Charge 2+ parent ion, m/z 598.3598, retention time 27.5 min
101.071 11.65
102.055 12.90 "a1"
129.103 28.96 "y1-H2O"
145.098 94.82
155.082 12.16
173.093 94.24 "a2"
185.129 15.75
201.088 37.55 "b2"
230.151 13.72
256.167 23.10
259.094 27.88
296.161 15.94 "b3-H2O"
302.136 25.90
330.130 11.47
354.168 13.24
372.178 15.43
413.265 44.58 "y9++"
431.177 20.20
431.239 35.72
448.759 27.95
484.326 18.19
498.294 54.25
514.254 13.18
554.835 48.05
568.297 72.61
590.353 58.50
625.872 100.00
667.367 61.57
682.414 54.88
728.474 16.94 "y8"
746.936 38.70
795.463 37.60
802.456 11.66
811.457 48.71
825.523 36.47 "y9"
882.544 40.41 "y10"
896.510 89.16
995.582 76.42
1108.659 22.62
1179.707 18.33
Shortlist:
* EALGPGAIVAVAK: very likely
Mods: none; Elemental formula: C54H94N14O16; Monoisotopic mass: 1194.6972 Da; Precursor mass error: +6.5 ppm; Bonds covered: 4 of 12; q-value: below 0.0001; From protein: Elongation factor G (DVU_0881, Q72DP8); Position in protein: 358-370; Protein's organism: Nitratidesulfovibrio vulgaris; Order not fixed by the main ion series: E1-A2, G6-K13
Likely also present: TAEELAAIVTKVHGAGAR (3+, m/z 598.67): 302.136 = b3 | 431.177 = b4 | 431.239 = y5 | 568.297 = y6 | 667.367 = y7 | 795.463 = y8 | 896.510 = y9 | 995.582 = y10 | 1108.659 = y11 | 1179.707 = y12

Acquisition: Species in the dataset: Nitratidesulfovibrio vulgaris str. Hildenborough and Methanococcus maripaludis S2. Sample details: material: whole cells; medium: CCMA medium, anaerobic, 37 °C; time: stationary phase. The proteins had been digested by trypsin. These are HCD spectra acquired on Orbitrap Exploris 480.